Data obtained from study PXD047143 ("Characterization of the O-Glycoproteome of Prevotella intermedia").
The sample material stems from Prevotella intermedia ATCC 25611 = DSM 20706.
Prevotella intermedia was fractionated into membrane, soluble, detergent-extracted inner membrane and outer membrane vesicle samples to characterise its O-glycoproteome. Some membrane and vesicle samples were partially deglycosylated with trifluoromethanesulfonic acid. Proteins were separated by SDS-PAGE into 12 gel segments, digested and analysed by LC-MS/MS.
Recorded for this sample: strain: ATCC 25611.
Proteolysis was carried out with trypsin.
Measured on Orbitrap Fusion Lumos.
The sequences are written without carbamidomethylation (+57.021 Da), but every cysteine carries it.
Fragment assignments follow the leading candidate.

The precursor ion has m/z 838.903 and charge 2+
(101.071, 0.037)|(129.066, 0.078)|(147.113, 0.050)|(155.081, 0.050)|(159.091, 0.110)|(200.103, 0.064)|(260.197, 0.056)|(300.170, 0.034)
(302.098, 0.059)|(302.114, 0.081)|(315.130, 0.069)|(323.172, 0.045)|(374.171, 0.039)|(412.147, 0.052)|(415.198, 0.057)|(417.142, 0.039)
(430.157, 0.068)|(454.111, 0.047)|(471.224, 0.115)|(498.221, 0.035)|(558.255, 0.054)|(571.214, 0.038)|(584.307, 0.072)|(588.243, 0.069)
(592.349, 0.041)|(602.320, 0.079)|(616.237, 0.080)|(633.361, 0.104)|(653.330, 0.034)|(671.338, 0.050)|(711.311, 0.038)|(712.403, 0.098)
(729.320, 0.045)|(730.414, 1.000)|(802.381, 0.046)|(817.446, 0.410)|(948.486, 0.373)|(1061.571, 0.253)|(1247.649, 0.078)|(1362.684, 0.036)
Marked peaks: 147.11 is y1 | 260.20 is y2 | 633.36 is y5 | 730.41 is y6 | 817.45 is y7 | 948.49 is y8 | 1061.57 is y9 | 1247.65 is y10 | 1362.68 is y11 | 129.07 is b2 | 200.10 is b3 | 315.13 is b4 | 430.16 is b5 | 616.24 is b6 | 729.32 is b7 | 712.40 is y6-H2O | 412.15 is b5-H2O | 711.31 is b7-H2O | 101.07 is a2 | 588.24 is a6 | 300.17 is internal-WL | 302.10 is internal-ADD | 302.11 is internal-DW | 374.17 is internal-PFE | 415.20 is internal-DWL | 417.14 is internal-DDW | 471.22 is internal-PPFE | 584.31 is internal-PPFEL | 159.09 is Imm-W
Matches:
1. GAADDWLMSPPFELK (99%)
Monoisotopic mass: 1675.7916 Da | Cleavages seen: 11 of 14 | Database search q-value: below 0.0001 | Order not fixed by the main ion series: G1-A2, P11-E13